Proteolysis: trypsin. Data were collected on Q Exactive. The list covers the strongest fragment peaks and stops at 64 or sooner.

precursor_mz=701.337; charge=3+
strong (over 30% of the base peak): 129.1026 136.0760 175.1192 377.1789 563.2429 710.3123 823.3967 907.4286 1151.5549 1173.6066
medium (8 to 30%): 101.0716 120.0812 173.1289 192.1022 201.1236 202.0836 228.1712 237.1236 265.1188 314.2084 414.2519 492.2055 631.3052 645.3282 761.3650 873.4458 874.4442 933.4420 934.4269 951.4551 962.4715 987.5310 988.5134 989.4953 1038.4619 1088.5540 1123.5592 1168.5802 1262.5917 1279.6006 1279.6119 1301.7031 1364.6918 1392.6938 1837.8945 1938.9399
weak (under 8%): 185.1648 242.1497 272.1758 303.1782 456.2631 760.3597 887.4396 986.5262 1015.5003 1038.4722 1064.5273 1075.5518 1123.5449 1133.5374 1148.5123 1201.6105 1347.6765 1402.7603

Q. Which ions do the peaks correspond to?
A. 101.07 [immonium Q], 120.08 [immonium F], 136.08 [immonium Y], 175.12 [y1], 237.12 [a2], 242.15 [LQ internal], 265.12 [b2], 377.18 [y3], 492.21 [y4], 563.24 [y5], 631.31 [b10-H2O^2], 710.31 [y6], 823.40 [y7], 907.43 [b7], 933.44 [y8-H2O], 934.43 [y8-NH3], 951.46 [y8], 1038.47 [b8], 1123.56 [a9], 1133.54 [b9-H2O], 1151.55 [b9], 1262.59 [b10-NH3], 1279.61 [b10], 1392.69 [b11], 1837.89 [y15], 1938.94 [y16]

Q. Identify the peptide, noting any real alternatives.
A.
  YTNKREDMLQLFADSDR 0.99

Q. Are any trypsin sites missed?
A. Missed sites: 2, after K4 and R5.